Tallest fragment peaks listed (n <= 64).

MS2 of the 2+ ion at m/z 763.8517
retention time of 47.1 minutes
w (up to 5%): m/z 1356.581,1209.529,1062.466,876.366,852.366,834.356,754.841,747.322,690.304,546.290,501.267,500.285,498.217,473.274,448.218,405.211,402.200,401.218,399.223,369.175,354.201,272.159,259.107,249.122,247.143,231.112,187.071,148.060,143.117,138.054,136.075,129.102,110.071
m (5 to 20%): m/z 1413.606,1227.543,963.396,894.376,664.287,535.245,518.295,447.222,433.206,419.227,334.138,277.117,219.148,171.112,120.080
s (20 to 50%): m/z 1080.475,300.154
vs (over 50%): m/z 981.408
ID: LGEFVSETESRGSE
Confidence: 99%
Mods: none
Molecular formula: C63H99N17O27
Theoretical neutral mass: 1525.6896 Da
Intensity explained: 91%
Protein: Fibrinogen alpha chain (FGA, P02671)
Location: 537-550
Precursor neutral mass: 1525.689 Da
Ion assignments:
m/z 120.080: F immonium
m/z 143.117: a_2
m/z 148.060: y_1
m/z 171.112: b_2
m/z 187.071: int GE
m/z 219.148: int FV-CO
m/z 247.143: int FV
m/z 249.122: int EF-CO
m/z 259.107: int EF-H2O
m/z 272.159: a_3
m/z 277.117: int EF
m/z 300.154: b_3
m/z 334.138: int GEF
m/z 419.227: a_4
m/z 433.206: int GEFV
m/z 447.222: b_4
m/z 448.218: y_4
m/z 518.295: a_5
m/z 535.245: y_5
m/z 546.290: b_5
m/z 664.287: y_6
m/z 747.322: y_7-H2O
m/z 754.841: precursor-H2O^2
m/z 876.366: y_8-H2O
m/z 894.376: y_8
m/z 963.396: y_9-H2O
m/z 981.408: y_9
m/z 1062.466: y_10-H2O
m/z 1080.475: y_10
m/z 1209.529: y_11-H2O
m/z 1227.543: y_11
m/z 1356.581: y_12
m/z 1413.606: y_13

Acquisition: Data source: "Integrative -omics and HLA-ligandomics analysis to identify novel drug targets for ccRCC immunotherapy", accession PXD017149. The sample was taken from Homo sapiens. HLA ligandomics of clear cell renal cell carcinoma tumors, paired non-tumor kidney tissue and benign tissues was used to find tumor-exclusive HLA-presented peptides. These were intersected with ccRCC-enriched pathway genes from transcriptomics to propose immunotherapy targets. Sample conditions: material: tumor tissue; clinical group: clear cell renal cell carcinoma; extract: HLA class II peptides (Tü39 and L243 immunoprecipitation). Enzyme: none (no digestion step). Recorded with HCD fragmentation (instrument: LTQ Orbitrap).